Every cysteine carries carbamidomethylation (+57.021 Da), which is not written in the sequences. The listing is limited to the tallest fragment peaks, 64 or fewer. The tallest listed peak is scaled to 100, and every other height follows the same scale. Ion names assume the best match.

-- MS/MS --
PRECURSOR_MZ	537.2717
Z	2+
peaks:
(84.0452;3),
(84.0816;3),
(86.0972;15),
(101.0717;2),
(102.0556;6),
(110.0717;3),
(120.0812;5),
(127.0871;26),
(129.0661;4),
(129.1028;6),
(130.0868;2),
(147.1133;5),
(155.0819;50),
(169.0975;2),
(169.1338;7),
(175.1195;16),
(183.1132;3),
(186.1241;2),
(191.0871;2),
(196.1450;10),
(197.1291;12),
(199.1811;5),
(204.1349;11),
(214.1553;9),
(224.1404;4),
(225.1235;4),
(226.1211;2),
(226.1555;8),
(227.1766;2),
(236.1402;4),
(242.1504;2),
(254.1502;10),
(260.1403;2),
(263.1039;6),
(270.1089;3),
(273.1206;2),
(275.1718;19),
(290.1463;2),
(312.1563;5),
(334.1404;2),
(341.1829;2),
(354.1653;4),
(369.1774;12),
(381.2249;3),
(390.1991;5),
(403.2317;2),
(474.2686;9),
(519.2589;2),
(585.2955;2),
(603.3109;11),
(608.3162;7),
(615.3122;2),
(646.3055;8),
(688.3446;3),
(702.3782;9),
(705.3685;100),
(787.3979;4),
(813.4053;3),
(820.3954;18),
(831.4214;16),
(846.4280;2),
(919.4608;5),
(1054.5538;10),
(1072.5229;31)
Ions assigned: 175.1195 is y1+ +R | 608.3162 is y6+ | 705.3685 is y7+ +P | 820.3954 is y8+ +D | 919.4608 is y9+ +V | 155.0819 is b2+ +GP | 254.1502 is b3+ +V | 369.1774 is b4+ +D | 260.1403 is y5-H2O++ | 688.3446 is y7-NH3+ | 236.1402 is b3-H2O+ | 519.2589 is b6-H2O+ | 127.0871 is a2+ | 226.1555 is a3+ | 341.1829 is a4+ | 101.0717 is int AG-CO | 129.0661 is int AG | 169.0975 is int PA | 169.1338 is int PV-CO | 197.1291 is int PV | 226.1211 is int PAG | 312.1563 is int PVD | 120.0812 is Imm-F
Putative peptide: GPVDPAGFASR (firm)
Molecular formula: C47H72N14O15; Calculated monoisotopic mass: 1072.5302 Da; Precursor mass error: -1.2 ppm; Bonds covered: 5 of 10; Protein match: Dihydroorotase (pyrC, A0ABY3ZA97); Species: Streptomyces rimosus; Order taken from the database: G1-P2, A6-S10

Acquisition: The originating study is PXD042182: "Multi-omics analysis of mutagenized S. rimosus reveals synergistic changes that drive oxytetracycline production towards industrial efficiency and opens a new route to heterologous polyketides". Species: Streptomyces rimosus subsp. rimosus. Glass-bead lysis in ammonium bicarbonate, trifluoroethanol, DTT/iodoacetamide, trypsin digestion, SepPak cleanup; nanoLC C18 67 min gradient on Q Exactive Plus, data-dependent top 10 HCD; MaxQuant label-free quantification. Conditions of this sample: material: cells. Digestion enzyme: trypsin. Fragments with a clear isotope pattern were recalculated as singly charged ions.